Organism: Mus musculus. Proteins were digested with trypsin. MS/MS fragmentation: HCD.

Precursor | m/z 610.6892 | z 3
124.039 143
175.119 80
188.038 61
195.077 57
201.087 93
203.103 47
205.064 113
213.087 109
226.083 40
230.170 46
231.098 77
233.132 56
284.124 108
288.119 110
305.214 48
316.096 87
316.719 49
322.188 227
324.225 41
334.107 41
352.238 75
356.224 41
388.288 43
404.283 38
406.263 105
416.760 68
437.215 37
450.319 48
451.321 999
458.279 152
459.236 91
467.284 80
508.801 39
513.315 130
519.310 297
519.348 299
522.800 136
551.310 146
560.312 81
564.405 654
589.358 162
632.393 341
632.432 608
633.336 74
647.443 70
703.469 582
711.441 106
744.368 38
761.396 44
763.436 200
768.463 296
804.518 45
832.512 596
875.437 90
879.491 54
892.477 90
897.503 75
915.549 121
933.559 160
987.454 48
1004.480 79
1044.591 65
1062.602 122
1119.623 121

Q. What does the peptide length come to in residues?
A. The peptide has 11 residues.

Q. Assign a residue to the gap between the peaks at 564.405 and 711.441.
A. The spacing of 147.036 matches methionine (M) with oxidation, whose residue mass is 147.035.

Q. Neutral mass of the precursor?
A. Evaluating 3 × (m/z − 1.00728) gives 1829.046 Da.

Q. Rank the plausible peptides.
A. (tmtpro)-TILAETEGM(ox)LK(tmtpro)
Match probability: 0.99

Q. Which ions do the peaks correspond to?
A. internal AE at 201.087 | internal ET-CO at 203.103 | internal GM(ox) at 205.064 | internal ET-H2O at 213.087 | internal ET at 231.098 | internal TEG at 288.119 | whole tag at 305.214 | internal EGM(ox)-H2O at 316.096 | y(3)-CH4SO++ at 324.225 | internal EGM(ox) at 334.107 | y(3)++ at 356.224 | b(1)+ at 406.263 | y(1)+ at 451.321 | b(2)+ at 519.348 | y(2)+ at 564.405 | p-CH4SO+++ at 589.358 | b(3)+ at 632.432 | y(3)-CH4SO+ at 647.443 | b(4)+ at 703.469 | y(3)+ at 711.441 | y(4)+ at 768.463 | a(5)+ at 804.518 | b(5)+ at 832.512 | y(5)-H2O+ at 879.491 | y(5)+ at 897.503 | b(6)-H2O+ at 915.549 | b(6)+ at 933.559 | b(7)-H2O+ at 1044.591 | b(7)+ at 1062.602 | b(8)+ at 1119.623

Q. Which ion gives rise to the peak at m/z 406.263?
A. Peak m/z 406.263 -> b(1)+: the first residue (T), charge 1+.

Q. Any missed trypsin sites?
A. No missed cleavages.

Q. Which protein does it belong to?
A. Ribosome-binding protein 1 (Rrbp1, Q99PL5), residues 1332 to 1342.